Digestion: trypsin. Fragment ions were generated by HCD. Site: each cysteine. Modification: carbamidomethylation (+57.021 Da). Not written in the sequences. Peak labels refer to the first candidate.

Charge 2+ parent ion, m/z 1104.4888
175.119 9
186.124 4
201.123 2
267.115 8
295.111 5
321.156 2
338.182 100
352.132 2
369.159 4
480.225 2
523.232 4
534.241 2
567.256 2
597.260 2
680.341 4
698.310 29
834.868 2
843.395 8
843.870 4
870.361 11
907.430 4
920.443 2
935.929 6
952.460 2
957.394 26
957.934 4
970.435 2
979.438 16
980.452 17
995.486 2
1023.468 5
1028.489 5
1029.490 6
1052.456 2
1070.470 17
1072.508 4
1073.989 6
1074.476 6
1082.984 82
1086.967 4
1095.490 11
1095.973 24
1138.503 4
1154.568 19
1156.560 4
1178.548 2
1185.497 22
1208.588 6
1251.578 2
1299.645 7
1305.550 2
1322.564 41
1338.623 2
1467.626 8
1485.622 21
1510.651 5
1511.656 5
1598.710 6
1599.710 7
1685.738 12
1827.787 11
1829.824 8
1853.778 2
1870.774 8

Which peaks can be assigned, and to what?
y1 at 175.119, int. GK at 186.124, int. SL at 201.123, y2-NH3 at 321.156, y2 at 338.182, b4 at 523.232, y5 at 597.260, y6 at 698.310, y15-NH3++ at 834.868, y8 at 870.361, y16++ at 907.430, y17++ at 935.929, y9 at 957.394, b8 at 1023.468, y10-H2O at 1052.456, y10 at 1070.470, p-H2O++ at 1095.490, p-NH3++ at 1095.973, b9 at 1138.503, y11 at 1185.497, b10 at 1251.578, y12 at 1322.564, b11 at 1338.623, y13-H2O at 1467.626, y13 at 1485.622, b13 at 1510.651, b13 isotope at 1511.656, y14 at 1598.710, y14 isotope at 1599.710, y15 at 1685.738, b17-NH3 at 1853.778, b17 at 1870.774

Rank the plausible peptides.
[+43.0058]-MYGKSLYHDISGDTSGDYR
Assignment confidence: 99%
Next best: none close